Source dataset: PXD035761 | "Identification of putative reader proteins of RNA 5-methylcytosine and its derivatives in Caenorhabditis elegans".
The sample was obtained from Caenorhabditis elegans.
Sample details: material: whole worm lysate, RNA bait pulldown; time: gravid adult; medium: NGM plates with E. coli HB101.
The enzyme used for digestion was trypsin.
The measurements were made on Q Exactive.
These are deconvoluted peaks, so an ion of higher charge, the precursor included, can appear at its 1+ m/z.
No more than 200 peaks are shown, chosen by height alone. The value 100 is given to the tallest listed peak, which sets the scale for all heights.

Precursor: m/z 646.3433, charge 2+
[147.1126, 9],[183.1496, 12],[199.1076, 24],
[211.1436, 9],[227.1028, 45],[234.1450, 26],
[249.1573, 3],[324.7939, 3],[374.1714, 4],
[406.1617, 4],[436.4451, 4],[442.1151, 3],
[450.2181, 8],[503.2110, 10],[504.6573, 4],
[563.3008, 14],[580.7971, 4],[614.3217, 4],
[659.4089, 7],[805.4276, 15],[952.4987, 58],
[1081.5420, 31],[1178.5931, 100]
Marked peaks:
y1: 147.1126
y2: 234.1450
y4: 450.2181
y5: 563.3008
y7: 805.4276
y8: 952.4987
y9: 1081.5420
y10: 1178.5931
b2: 211.1436
y10-H2O(2+): 580.7971
a2: 183.1496
int PE-CO: 199.1076
int PE: 227.1028
int PEF: 374.1714
int EFE: 406.1617
int PEFE: 503.2110
Best hit: IPEFELISESK
Estimated confidence: confident
Modifications: none | Calculated monoisotopic mass: 1290.6707 Da | Error: +1.0 ppm | Matched intensity: 93% | From protein: Histone-lysine N-methyltransferase (met-1, A4LBC2) | Location: 615-625 | Organism: Caenorhabditis elegans | Order taken from the database: E5-L6, S8-E9